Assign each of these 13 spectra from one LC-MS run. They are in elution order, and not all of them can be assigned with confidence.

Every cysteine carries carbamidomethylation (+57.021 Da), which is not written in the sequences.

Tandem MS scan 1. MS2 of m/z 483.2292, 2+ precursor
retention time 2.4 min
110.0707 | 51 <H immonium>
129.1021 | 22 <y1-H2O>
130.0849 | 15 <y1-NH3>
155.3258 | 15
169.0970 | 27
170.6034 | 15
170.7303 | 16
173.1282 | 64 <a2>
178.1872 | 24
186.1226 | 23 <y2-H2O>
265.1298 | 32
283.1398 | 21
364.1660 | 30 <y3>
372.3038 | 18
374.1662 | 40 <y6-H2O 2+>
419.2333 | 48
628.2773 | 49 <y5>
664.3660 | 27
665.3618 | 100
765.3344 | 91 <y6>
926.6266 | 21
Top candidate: TVHTYCGK
Confidence in the match: 0.80

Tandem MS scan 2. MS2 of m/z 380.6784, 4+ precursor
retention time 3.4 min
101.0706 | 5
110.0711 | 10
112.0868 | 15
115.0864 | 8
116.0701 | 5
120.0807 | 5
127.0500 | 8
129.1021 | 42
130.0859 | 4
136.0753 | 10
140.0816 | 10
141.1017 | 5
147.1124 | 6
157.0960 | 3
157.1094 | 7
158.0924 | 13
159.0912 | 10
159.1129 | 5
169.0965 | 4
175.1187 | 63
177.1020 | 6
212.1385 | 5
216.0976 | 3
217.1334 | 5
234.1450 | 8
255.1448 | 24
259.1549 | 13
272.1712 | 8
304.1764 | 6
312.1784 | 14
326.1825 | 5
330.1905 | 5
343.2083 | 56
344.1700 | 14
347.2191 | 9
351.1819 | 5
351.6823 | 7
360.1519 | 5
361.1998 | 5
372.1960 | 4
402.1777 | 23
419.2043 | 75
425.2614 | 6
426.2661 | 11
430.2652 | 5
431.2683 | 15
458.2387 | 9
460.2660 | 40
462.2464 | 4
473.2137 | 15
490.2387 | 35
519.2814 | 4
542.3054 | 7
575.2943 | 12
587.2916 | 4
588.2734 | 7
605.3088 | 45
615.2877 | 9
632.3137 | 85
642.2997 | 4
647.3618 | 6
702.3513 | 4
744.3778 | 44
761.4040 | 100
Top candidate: no reliable match

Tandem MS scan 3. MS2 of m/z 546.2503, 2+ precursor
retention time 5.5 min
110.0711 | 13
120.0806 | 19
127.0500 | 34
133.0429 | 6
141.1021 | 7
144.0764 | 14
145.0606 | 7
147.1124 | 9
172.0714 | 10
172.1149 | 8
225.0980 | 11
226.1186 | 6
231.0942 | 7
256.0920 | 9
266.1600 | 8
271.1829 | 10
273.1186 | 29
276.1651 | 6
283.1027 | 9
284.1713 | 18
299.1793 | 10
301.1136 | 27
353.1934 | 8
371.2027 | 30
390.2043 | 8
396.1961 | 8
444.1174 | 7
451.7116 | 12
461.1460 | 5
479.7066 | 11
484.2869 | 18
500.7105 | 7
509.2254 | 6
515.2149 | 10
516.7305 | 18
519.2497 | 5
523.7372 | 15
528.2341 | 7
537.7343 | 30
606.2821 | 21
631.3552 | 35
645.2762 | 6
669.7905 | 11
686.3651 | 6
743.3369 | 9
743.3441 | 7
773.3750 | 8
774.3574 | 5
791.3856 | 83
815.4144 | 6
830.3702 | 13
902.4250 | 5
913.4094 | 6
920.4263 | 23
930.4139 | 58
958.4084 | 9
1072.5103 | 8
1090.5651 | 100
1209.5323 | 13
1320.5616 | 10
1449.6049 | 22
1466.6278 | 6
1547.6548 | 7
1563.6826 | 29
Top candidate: unidentified

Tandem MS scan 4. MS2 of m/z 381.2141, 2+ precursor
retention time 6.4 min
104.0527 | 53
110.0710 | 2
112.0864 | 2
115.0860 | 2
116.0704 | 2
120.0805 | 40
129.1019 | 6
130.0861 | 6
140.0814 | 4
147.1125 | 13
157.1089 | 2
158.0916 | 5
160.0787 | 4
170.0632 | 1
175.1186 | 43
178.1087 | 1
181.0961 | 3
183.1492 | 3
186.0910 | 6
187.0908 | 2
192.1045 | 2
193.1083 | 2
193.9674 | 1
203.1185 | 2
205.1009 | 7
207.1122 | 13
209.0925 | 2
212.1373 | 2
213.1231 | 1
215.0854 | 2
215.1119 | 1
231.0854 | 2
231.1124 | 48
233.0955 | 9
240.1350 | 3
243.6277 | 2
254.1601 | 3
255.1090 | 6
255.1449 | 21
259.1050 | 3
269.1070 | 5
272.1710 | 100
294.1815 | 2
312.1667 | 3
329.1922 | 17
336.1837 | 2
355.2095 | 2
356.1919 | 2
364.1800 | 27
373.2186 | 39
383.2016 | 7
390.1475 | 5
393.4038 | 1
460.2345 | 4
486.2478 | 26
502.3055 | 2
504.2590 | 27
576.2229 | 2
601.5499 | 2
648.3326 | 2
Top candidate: no confident match

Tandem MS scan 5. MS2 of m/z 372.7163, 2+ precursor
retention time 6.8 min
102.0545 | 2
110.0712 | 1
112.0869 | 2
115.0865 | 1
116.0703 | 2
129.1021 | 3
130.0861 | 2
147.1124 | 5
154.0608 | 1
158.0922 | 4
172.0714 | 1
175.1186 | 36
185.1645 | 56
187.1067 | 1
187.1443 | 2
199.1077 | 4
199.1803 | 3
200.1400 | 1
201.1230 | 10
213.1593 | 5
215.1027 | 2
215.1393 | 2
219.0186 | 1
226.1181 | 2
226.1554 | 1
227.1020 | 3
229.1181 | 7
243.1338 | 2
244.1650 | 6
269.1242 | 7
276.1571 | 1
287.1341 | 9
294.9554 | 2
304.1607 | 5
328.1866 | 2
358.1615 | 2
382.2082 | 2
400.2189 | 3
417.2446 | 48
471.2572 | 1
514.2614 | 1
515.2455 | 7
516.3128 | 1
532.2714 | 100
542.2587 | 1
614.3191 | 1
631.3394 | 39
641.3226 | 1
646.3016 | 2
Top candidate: no reliable match

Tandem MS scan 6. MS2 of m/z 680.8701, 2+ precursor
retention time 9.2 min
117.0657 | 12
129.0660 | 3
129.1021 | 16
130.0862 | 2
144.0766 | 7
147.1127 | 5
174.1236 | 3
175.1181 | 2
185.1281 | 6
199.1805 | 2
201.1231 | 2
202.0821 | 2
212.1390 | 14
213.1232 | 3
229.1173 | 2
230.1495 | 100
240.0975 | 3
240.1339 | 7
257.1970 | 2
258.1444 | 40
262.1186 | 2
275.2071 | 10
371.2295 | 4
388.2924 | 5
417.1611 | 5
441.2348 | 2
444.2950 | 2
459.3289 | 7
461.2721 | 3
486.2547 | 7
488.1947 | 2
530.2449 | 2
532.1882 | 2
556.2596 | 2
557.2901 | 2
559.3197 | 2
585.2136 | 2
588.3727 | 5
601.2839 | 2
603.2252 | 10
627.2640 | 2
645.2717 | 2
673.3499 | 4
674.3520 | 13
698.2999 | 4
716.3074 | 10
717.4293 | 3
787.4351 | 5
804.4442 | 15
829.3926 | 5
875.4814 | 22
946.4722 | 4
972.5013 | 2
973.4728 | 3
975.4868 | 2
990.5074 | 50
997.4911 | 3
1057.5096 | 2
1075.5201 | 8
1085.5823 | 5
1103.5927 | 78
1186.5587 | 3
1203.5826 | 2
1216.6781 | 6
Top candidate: none found

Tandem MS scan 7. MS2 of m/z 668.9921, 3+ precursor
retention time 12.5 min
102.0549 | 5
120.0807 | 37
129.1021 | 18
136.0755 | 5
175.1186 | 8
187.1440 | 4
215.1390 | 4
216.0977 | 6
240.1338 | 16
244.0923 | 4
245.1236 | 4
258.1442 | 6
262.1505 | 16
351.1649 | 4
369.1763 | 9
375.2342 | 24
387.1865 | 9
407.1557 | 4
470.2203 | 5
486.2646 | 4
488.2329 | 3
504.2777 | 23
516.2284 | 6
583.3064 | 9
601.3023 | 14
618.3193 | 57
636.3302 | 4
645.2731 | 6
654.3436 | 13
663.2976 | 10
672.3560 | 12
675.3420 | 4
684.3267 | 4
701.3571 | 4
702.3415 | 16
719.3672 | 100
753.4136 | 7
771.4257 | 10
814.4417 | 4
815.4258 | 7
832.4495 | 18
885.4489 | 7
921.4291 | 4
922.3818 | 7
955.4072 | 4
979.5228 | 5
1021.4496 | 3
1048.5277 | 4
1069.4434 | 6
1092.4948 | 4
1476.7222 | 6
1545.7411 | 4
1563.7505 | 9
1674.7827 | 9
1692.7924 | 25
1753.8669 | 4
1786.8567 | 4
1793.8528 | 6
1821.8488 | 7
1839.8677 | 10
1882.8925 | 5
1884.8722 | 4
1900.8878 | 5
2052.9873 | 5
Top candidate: unknown

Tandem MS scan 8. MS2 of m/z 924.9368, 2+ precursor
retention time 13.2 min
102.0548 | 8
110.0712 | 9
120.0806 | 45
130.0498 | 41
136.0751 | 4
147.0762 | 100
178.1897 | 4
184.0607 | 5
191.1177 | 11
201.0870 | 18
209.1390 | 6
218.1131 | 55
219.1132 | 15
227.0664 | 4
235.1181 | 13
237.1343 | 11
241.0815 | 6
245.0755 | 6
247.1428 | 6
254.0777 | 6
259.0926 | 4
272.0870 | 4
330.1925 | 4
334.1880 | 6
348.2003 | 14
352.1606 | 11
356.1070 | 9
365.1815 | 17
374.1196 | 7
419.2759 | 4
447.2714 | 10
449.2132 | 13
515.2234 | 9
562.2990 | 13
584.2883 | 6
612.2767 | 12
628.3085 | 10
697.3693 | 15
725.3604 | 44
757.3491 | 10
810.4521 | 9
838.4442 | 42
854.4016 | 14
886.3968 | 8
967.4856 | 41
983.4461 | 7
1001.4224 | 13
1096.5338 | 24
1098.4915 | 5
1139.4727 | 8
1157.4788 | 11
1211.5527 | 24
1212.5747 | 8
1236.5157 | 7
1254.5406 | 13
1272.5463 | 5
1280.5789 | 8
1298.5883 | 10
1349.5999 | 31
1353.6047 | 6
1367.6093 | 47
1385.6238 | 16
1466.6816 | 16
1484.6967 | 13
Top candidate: not identified

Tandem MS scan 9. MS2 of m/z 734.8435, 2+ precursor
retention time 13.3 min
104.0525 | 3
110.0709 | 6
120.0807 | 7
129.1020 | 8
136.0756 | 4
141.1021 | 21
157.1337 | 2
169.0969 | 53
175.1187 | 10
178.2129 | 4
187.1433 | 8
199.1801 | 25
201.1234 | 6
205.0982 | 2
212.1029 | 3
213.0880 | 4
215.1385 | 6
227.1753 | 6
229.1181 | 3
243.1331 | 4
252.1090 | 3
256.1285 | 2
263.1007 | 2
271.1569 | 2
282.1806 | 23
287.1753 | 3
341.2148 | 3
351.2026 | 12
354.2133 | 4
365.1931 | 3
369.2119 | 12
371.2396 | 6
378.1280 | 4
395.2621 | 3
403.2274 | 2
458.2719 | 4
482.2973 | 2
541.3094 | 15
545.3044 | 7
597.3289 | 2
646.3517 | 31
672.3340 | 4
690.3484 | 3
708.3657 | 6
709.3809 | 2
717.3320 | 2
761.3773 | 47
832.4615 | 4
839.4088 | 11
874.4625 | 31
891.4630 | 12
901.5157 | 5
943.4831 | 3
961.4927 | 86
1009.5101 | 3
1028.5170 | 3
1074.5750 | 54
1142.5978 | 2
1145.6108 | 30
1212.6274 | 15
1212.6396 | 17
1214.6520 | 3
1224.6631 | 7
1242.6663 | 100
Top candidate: no peptide assigned
Part of the spectrum fits: LIPALSLDTSSPVR (2+, m/z 734.92): y1 175.1187, b2 227.1753, y3 371.2396, b4 395.2621, y4 458.2719, y5 545.3044, y6 646.3517, y7 761.3773, y8 874.4625, y9 961.4927, y10 1074.5750, y11 1145.6108, y12 1242.6663

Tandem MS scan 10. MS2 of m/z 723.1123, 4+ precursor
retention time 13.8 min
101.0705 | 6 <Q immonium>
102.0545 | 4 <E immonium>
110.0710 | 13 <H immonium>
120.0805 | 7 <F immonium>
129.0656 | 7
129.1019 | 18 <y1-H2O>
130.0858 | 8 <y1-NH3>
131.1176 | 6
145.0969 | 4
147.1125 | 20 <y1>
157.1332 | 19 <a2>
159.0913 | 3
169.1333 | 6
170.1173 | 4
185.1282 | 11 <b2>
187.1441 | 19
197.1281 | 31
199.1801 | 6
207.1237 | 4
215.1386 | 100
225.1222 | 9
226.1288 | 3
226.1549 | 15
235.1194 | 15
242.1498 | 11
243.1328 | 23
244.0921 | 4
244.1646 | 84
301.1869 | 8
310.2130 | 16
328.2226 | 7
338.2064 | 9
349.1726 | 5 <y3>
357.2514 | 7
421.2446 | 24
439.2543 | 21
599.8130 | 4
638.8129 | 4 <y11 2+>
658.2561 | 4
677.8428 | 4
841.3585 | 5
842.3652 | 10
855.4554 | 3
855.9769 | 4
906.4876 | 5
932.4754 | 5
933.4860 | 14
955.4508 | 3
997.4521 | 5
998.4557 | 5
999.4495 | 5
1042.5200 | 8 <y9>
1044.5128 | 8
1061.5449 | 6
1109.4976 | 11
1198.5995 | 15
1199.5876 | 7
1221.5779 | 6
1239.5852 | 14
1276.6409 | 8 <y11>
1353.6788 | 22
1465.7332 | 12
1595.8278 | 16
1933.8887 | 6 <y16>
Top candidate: ALLQTASSLAPHMYEPHFNFATISDK
Confidence in the match: 0.60

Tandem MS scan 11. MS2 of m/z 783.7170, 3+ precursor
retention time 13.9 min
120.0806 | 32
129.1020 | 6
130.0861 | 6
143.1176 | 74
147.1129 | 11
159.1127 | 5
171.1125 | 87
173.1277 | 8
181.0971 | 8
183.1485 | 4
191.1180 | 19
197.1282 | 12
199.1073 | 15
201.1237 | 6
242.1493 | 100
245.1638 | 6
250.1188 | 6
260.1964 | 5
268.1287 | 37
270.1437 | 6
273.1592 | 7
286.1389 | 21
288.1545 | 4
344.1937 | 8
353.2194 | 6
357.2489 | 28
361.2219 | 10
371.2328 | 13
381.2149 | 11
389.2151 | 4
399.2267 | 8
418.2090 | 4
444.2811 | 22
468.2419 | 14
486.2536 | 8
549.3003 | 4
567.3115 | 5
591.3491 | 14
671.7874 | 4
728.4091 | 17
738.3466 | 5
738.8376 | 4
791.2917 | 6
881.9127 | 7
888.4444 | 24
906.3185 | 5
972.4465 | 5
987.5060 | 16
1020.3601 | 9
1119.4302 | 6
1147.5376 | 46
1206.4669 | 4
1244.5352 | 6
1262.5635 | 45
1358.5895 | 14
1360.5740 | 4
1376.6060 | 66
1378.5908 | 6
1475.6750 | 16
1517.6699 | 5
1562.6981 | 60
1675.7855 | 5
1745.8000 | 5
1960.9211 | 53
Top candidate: no confident match

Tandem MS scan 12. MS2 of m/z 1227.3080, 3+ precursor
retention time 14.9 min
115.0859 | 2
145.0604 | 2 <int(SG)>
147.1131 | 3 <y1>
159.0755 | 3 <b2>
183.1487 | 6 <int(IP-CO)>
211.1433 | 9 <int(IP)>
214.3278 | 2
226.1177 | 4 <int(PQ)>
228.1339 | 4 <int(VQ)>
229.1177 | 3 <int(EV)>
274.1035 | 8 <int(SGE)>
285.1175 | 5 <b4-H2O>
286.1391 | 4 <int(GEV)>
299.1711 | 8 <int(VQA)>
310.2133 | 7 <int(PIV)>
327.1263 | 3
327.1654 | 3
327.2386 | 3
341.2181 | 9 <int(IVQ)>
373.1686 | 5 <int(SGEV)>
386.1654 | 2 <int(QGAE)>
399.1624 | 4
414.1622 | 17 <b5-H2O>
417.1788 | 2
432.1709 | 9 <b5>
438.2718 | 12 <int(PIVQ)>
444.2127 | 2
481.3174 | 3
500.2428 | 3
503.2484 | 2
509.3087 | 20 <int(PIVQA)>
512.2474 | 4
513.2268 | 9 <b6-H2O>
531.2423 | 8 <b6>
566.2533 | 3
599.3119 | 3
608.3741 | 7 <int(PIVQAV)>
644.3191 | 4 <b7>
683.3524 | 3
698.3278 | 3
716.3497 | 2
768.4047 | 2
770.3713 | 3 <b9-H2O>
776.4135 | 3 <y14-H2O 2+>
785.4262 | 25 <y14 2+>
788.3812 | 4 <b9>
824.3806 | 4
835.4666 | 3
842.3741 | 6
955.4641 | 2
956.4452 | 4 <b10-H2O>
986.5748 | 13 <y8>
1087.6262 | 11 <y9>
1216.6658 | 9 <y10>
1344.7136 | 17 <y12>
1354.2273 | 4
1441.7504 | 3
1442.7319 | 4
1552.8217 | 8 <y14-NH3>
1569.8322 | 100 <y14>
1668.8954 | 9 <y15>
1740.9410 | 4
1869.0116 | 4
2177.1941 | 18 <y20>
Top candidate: SASGEVLGSWGGSGGTIPIVQAVPQGAETPRPLFQTK
Confidence in the match: 0.90

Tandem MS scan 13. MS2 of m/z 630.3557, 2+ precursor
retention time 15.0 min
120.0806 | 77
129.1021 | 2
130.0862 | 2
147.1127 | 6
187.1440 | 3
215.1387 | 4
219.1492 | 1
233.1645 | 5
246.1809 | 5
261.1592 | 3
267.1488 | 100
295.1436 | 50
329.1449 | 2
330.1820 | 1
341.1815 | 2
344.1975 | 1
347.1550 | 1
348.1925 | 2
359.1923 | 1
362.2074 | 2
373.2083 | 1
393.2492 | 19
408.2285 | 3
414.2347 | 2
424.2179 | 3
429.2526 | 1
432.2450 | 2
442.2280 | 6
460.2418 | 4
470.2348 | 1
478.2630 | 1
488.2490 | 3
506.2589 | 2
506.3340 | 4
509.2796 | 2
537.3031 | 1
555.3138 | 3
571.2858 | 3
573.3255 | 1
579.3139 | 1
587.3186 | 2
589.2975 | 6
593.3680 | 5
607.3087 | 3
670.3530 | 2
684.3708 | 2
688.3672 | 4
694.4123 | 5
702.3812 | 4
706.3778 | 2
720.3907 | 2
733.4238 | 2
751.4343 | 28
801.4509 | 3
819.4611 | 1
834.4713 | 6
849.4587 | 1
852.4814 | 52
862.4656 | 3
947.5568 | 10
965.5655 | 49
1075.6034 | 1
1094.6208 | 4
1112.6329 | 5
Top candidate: none found

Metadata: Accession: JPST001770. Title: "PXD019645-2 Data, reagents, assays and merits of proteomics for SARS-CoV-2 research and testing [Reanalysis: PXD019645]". Proteolytic enzyme: trypsin. The instrument used was Orbitrap Fusion Lumos.